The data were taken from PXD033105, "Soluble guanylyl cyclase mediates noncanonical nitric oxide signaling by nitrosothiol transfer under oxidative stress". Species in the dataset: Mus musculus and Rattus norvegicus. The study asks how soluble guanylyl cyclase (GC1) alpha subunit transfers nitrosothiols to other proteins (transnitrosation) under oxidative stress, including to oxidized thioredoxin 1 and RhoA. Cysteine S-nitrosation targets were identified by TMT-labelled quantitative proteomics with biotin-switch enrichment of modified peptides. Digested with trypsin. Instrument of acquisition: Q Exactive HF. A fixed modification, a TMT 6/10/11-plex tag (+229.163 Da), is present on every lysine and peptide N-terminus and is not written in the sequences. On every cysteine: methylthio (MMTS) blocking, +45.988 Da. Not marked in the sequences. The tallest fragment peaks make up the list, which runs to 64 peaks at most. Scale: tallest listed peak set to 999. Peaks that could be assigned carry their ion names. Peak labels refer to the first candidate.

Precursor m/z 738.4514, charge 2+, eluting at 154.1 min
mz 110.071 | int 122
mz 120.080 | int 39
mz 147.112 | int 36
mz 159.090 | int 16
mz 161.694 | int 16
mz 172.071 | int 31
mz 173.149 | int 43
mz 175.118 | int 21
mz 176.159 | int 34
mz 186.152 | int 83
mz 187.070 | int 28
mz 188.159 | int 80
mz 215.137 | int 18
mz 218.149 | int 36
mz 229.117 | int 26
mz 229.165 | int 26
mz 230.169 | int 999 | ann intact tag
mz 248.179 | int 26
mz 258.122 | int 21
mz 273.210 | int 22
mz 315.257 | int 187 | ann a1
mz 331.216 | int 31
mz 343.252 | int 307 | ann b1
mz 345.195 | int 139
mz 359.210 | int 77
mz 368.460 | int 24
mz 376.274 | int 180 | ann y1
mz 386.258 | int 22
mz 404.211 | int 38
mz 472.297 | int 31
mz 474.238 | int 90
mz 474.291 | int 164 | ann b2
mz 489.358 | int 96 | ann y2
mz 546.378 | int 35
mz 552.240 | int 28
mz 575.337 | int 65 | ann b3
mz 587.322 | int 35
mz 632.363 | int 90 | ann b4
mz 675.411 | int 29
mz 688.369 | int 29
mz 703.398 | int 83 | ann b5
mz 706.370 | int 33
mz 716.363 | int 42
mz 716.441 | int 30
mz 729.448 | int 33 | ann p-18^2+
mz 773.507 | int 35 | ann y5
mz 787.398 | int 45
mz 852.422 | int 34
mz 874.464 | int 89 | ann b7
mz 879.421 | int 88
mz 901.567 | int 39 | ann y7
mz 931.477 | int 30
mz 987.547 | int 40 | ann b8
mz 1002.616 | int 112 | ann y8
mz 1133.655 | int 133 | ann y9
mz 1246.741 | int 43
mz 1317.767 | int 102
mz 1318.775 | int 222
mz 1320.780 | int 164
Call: LMTGAGNILK
Probability correct: 99%
Elemental formula: C60[13C]8H120N14[15N]2O17S; Error: -4.4 ppm; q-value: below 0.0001; Neutral mass: 1474.888 Da